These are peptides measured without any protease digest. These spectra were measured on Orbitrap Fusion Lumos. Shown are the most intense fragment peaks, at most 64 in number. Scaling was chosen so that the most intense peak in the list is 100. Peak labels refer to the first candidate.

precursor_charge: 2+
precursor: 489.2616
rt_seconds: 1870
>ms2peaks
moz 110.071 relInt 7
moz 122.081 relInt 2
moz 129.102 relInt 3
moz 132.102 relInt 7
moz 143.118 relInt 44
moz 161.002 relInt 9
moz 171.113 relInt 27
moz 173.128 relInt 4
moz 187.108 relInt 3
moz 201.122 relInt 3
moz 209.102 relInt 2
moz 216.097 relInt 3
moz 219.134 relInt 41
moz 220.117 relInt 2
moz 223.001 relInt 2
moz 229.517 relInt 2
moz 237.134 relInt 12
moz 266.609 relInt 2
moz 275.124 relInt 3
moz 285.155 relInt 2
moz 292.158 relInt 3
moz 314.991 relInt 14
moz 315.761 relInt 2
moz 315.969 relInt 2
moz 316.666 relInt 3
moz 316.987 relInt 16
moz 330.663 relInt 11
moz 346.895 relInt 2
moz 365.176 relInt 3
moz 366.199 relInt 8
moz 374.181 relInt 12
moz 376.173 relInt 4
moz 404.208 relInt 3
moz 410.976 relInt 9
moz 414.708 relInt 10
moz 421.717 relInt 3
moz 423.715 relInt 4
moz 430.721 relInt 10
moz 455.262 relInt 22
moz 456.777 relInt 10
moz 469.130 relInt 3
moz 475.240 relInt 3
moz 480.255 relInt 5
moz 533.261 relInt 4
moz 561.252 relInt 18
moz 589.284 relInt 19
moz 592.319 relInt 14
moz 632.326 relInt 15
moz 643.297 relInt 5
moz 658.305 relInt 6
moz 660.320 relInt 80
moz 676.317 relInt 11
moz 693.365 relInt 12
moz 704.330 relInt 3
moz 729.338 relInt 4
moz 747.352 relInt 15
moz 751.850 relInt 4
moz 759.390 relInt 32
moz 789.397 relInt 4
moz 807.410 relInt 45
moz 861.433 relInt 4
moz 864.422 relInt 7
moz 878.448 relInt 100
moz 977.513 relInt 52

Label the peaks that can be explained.
y1 +L 132.102 | y2 +S 219.134 | y4 +HV 455.262 | y5 +H 592.319 | y6 +T 693.365 | y7 +N 807.410 | y7++ 404.208 | y8 +A 878.448 | b2 +VA 171.113 | b3 +N 285.155 | b6 +THH 660.320 | b6++ 330.663 | b7 +V 759.390 | b8++ +S 423.715 | y2-H2O 201.122 | y7-H2O 789.397 | y8-H2O++ 430.721 | b6-NH3 643.297 | b8-H2O++ 414.708 | a2 143.118 | a6 632.326 | precursor-H2O++ 480.255 | precursor 977.513 | internal VS 187.108 | internal NT 216.097 | internal HV 237.134 | internal HH 275.124 | internal THH 376.173 | internal THHV 475.240 | H immonium 110.071

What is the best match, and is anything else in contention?
VANTHHVSL [confident]

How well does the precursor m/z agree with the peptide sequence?
Using the theoretical m/z of 489.2618, one obtains an error of -0.4 ppm.

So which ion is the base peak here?
Assignment for m/z 878.448: y8, i.e. the last 8 residues (ANTHHVSL), charge 1+.

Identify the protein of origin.
Pantetheine hydrolase VNN2 (VNN2, O95498), residues 264 to 272.

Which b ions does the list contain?
b2, b3, b6, b7 and b8.